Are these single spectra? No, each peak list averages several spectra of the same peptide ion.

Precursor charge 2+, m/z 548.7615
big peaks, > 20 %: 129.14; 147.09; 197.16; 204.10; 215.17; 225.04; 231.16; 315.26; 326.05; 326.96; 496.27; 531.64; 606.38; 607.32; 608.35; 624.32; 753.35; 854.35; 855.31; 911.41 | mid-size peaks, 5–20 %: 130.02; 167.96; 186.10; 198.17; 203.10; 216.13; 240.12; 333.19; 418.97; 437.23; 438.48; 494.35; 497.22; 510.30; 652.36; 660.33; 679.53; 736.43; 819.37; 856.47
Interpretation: EITEQYEGK
ID confidence: 99%
PTMs: none
Elemental formula: C47H73N11O19
Calculated mass: 1095.5084 Da
Explained intensity: 42%
Bond coverage: 7 of 8
Taxon: Escherichia coli
Annotated peaks: 129.14 (y1-H2O), 147.09 (y1), 186.10 (y2-H2O), 204.10 (y2), 215.17 (a2), 225.04 (b2-H2O), 315.26 (y3-H2O), 333.19 (y3), 496.27 (y4), 624.32 (y5), 753.35 (y6), 854.35 (y7)

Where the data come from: Species sampled: Escherichia coli. Tandem mass spectra were obtained by HCD. Fragment m/z values are accurate only to about 0.5.